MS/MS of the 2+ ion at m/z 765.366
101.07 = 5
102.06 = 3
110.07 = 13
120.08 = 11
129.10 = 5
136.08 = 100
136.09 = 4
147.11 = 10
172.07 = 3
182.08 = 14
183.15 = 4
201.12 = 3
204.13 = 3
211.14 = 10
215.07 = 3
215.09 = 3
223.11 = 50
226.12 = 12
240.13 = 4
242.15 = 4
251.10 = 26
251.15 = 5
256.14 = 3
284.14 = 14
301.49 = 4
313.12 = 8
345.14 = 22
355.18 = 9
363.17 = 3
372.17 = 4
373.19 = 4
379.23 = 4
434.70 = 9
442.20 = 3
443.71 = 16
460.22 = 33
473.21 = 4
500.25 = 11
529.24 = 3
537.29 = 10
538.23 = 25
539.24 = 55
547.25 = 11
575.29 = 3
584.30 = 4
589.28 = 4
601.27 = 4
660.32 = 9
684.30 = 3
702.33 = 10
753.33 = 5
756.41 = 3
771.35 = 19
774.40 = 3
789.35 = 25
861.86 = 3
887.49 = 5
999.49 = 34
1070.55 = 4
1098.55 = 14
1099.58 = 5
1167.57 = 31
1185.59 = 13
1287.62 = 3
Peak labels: 136.08 (imm Y), 223.11 (int. SY-28), 999.49 (b9), 1167.57 (b11-18), 251.10 (int. SY), 789.35 (b7), 345.14 (y2), 771.35 (b7-18), 443.71 (b8(2+)), 1098.55 (b10), 182.08 (y1), 1185.59 (b11), 110.07 (imm H), 500.25 (b9(2+)), 702.33 (b6), 211.14 (int. PL), 434.70 (b8-18(2+)), 101.07 (imm Q), 372.17 (b3), 473.21 (b4), 584.30 (b11-18(2+)), 601.27 (b5), 183.15 (int. PL-28), 684.30 (b6-18)
Matches:
#1 AYHTQTSPLVSYY - firm, 99%
Modified residues: none
Source protein: Adenylate kinase 2, mitochondrial (AK2, A0A8V0Z310)
Residues: 196-208
Peptide ends: one end was not made by the enzyme
Residues whose order the peaks leave open: A1-H3

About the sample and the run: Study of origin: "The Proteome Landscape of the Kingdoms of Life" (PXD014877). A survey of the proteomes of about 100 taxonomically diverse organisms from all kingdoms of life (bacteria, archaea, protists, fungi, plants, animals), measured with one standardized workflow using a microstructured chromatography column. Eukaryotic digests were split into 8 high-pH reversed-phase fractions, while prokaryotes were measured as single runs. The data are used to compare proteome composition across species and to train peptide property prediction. Sample conditions: organism: Gallus gallus; fraction: high-pH fraction 7. Cleaved with trypsin. Spectra were acquired by HCD fragmentation; the instrument was Q Exactive.